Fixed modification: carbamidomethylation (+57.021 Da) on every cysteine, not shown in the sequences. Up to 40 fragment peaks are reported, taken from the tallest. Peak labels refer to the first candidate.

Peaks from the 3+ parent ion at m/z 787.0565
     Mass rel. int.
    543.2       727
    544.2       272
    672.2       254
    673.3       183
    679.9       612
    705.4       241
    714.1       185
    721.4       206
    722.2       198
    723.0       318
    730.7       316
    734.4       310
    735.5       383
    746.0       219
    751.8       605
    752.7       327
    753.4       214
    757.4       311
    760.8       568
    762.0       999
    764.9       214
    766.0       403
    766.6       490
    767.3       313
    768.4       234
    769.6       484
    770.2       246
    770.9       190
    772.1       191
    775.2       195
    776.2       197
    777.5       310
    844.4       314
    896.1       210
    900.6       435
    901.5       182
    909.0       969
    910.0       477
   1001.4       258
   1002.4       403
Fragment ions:
| m/z | ion |
|---|---|
| 543.2 | y5+ |
| 544.2 | y5+ M+1 |
| 672.2 | y6+ |
| 679.9 | b12++ |
| 721.4 | y13++ or b13-H2O++ |
| 730.7 | b13++ |
| 844.4 | b15++ |
| 900.6 | y8+ |
| 901.5 | y8+ M+1 |
| 909.0 | b16++ |
| 1001.4 | y9+ |
First choice: AFEEEQALRGNLTDLEPN(deam)GVR
How sure: 60%
Could also be: AFEEEQALRGNLTDLEPNGVR(cit), probability 5%
The peaks do not settle the modification site.

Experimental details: Conditions of this sample: material: liver. Protease for the digest: trypsin. Fragmentation was done with CID. The fragment scans are low resolution (about ±0.5 m/z).